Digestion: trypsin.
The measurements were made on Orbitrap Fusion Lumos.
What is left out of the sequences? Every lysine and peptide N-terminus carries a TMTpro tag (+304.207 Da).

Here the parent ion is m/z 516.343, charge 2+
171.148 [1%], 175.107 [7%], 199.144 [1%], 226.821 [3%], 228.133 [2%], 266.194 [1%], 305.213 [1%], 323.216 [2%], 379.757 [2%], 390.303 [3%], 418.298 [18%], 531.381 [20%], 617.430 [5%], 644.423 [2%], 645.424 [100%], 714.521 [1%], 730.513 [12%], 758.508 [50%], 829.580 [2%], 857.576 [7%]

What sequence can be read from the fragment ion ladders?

Given a precursor m/z of 516.343 and a charge of 2+, the neutral mass equals 1030.671 Da.

b ions, from the N-terminus, starting at a proton (1.007):
b1 418.298: +417.291 = L/I with the terminal +304.21
b2 531.381: +113.083 = L/I
b3 645.424: +114.043 = N
b4 758.508: +113.084 = L/I
b5 857.576: +99.068 = V
MH+ - H2O - last b ion: 156.09 = perhaps R, or G + V (order unknown)

What the steps support is LLNLV[156.09]; they leave the rest open. L stands for leucine or isoleucine, which have the same mass.

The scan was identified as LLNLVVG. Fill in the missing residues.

VG accounts for the 156.09 gap (calc. 156.090).
Calculated mass 1030.671 Da; observed 1030.671 Da.

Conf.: 90%
Annotation:
| m/z | ion |
|---|---|
| 171.148 | internal VV-28 |
| 175.107 | y2 |
| 199.144 | internal VV |
| 228.133 | internal LN |
| 305.213 | cleaved tag |
| 390.303 | a1 |
| 418.298 | b1 |
| 531.381 | b2 |
| 617.430 | a3 |
| 645.424 | b3 |
| 730.513 | a4 |
| 758.508 | b4 |
| 829.580 | a5 |
| 857.576 | b5 |